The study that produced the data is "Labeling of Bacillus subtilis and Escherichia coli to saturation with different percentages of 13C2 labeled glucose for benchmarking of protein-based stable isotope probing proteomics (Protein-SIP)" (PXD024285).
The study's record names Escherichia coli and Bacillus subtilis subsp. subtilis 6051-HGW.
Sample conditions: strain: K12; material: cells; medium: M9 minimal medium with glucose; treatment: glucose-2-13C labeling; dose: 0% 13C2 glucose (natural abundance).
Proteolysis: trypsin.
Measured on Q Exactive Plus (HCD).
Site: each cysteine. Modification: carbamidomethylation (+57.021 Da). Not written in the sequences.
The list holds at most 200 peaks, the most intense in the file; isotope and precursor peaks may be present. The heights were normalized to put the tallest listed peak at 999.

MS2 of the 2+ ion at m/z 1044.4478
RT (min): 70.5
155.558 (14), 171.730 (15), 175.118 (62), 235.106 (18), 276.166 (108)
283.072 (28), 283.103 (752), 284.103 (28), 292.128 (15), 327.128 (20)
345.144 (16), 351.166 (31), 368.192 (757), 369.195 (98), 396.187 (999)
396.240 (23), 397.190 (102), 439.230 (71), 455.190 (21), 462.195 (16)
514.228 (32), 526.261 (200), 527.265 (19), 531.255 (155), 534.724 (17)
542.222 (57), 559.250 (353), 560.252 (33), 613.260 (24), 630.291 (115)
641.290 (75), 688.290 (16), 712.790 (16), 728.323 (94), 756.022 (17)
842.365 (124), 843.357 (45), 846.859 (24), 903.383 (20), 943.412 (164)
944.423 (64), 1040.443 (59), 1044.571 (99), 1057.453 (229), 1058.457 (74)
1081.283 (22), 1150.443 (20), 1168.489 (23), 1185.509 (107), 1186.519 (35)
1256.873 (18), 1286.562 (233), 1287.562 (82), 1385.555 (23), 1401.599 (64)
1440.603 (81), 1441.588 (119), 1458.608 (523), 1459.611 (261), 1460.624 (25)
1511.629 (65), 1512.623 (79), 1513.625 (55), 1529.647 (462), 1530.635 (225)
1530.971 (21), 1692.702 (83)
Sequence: [-17.0265]-QGNLYAGDTQNTNSDSYTR (prob. 0.99)
PTMs: cyclisation to pyroglutamate on the N-terminus
Calculated mass: 2086.8828 Da
Precursor mass error: -0.8 ppm
Explained intensity: 89%
Species: Escherichia coli
Observed mass: 2086.881 Da
Residues whose order the peaks leave open: Q1-N3
Annotation:
- 175.118: y1+
- 235.106: internal YA
- 276.166: y2+
- 283.103: b3+
- 292.128: internal YAG
- 368.192: a4+
- 369.195: a4+ isotope
- 396.187: b4+
- 397.190: b4+ isotope
- 439.230: y3+
- 526.261: y4+
- 527.265: y4+ isotope
- 531.255: a5+
- 542.222: b5-NH3+
- 559.250: b5+
- 560.252: b5+ isotope
- 613.260: b6-NH3+
- 630.291: b6+
- 641.290: y5+
- 728.323: y6+
- 842.365: y7+
- 846.859: y15++
- 903.383: b9+
- 943.412: y8+
- 944.423: y8+ isotope
- 1057.453: y9+
- 1058.457: y9+ isotope
- 1168.489: y10-NH3+
- 1185.509: y10+
- 1186.519: y10+ isotope
- 1286.562: y11+
- 1287.562: y11+ isotope
- 1401.599: y12+
- 1440.603: y13-H2O+
- 1441.588: y13-NH3+
- 1458.608: y13+
- 1459.611: y13+ isotope
- 1460.624: y13+ 2nd isotope
- 1511.629: y14-H2O+
- 1512.623: y14-NH3+
- 1513.625: y14-NH3+ isotope
- 1529.647: y14+
- 1692.702: y15+